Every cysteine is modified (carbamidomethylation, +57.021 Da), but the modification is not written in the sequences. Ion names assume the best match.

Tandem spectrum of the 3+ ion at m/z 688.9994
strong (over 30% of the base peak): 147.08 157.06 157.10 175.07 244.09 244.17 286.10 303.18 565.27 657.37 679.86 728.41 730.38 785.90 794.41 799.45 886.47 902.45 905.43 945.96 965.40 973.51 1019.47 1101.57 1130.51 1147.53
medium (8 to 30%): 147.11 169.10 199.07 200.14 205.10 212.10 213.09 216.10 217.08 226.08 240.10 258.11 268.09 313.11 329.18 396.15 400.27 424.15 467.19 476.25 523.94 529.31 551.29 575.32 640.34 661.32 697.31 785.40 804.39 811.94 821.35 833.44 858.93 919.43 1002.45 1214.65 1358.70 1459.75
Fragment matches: 147.11 -> y1 +K, 244.17 -> y2 +P, 400.27 -> y3 +R, 529.31 -> y4 +E, 657.37 -> y5 +Q, 728.41 -> y6 +A, 799.45 -> y7 +A, 886.47 -> y8 +S, 973.51 -> y9 +S, 1101.57 -> y10 +Q, 551.29 -> y10^2, 1214.65 -> y11 +L, 1358.70 -> y13 +GS, 679.86 -> y13^2, 1459.75 -> y14 +T, 730.38 -> y14^2, 794.41 -> y15^2 +Q, 858.93 -> y16^2 +E, 902.45 -> y17^2 +S, 945.96 -> y18^2 +S, 175.07 -> b2 +SS, 640.34 -> y5-NH3, 785.40 -> y15-H2O^2, 785.90 -> y15-NH3^2, 157.06 -> b2-H2O, 244.09 -> b3-H2O, 147.08 -> a2, 199.07 -> internal-SE-H2O, 216.10 -> internal-QS, 217.08 -> internal-SE, 240.10 -> internal-EQ-H2O, 258.11 -> internal-EQ, 329.18 -> internal-SLQ
Peptide matches:
1) SSSSEQTGSLQSSAAQERPK (confident)
Modified residues: none | Share of listed intensity explained: 59% | Cleavages seen: 17 of 19 | Source protein: AT-rich interaction domain 1A (ARID1A, A0A671W504) | Protein positions: 1800-1819 | Order taken from the database: G8-S9

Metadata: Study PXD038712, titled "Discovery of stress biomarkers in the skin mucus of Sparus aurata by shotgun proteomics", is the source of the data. Sample origin: Sparus aurata. Digested with trypsin. The instrument was Q Exactive.